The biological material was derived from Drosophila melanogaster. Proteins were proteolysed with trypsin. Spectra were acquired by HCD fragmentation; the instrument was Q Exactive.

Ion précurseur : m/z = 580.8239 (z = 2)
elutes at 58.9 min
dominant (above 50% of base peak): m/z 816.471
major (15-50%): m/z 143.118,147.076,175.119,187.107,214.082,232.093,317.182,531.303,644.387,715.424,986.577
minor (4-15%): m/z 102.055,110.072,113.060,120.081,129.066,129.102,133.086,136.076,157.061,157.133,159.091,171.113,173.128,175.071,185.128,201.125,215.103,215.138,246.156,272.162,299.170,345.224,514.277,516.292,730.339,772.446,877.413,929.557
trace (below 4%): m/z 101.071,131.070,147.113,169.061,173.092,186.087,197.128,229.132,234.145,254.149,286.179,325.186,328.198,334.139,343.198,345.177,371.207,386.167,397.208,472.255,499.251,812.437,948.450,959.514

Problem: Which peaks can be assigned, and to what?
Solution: 175.119 y1 +R, 246.156 y2 +A, 345.224 y3 +V, 531.303 y4 +W, 644.387 y5 +I, 715.424 y6 +A, 816.471 y7 +T, 929.557 y8 +I, 986.577 y9 +G, 175.071 b2 +SS, 232.093 b3 +G, 345.177 b4 +I, 229.132 y2-NH3, 328.198 y3-NH3, 514.277 y4-NH3, 157.061 b2-H2O, 214.082 b3-H2O, 499.251 b6-H2O, 147.076 a2, 317.182 a4, 143.118 int. GI-CO, 157.133 int. AI-CO, 171.113 int. GI, 173.092 int. TA, 185.128 int. AI, 197.128 int. IT-H2O, 215.138 int. IT, 254.149 int. GIT-H2O, 272.162 int. GIT, 343.198 int. GITA, 371.207 int. AIW, 472.255 int. TAIW, 159.091 imm W

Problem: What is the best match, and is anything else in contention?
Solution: SSGITAIWVAR
Probability: 0.99

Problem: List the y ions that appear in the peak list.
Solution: y1, y2, y3, y4, y5, y6, y7, y8 and y9.

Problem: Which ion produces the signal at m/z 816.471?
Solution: The annotation at m/z 816.471 is y7, which stands for the last 7 residues (TAIWVAR), charge 1+.